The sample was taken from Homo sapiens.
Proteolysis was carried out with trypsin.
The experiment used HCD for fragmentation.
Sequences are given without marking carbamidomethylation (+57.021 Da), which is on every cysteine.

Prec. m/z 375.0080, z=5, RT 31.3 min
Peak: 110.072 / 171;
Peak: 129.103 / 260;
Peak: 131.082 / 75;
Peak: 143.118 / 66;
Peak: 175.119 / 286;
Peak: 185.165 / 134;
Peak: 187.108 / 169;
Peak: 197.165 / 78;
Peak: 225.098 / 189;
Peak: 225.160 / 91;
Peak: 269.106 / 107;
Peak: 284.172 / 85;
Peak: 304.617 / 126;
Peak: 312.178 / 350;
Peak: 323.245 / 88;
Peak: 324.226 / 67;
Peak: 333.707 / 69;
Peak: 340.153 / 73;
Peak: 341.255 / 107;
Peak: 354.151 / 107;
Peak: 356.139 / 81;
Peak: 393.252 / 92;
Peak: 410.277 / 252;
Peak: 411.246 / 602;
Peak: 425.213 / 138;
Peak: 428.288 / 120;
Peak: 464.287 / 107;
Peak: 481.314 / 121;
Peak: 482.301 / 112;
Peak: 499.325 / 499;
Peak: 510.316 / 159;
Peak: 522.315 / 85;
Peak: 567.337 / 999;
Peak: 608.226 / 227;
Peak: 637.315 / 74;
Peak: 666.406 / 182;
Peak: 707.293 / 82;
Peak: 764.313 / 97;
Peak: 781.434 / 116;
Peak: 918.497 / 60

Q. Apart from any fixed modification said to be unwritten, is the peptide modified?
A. Nope.

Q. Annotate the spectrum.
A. 110.072 is Imm-H | 175.119 is y1 | 187.108 is int. VS | 225.098 is int. SH | 225.160 is b2-NH3 | 269.106 is int. HM | 284.172 is y5++ | 312.178 is y2 | 323.245 is b3-H2O | 324.226 is b3-NH3 | 333.707 is y6++ | 341.255 is b3 | 356.139 is int. SHM | 410.277 is b4-H2O | 411.246 is y3 | 425.213 is y11+++ | 428.288 is b4 | 481.314 is b5-H2O | 482.301 is b5-NH3 | 499.325 is b5 | 510.316 is y4 | 567.337 is y5 | 637.315 is y11++ | 666.406 is y6 | 781.434 is y7 | 918.497 is y8

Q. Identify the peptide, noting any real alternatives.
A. KLVSAVSHMHDVGVVHR [very strong]

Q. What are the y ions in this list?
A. y1, y2, y3, y4, y5, y6, y7, y8 and y11.

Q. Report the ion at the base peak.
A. Ion y5 is the peak at m/z 567.337: the last 5 residues (GVVHR), charge 1+.

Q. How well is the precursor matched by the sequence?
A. Using the theoretical m/z of 375.0072, one obtains an error of +2.2 ppm.

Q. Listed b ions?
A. b3, b4 and b5.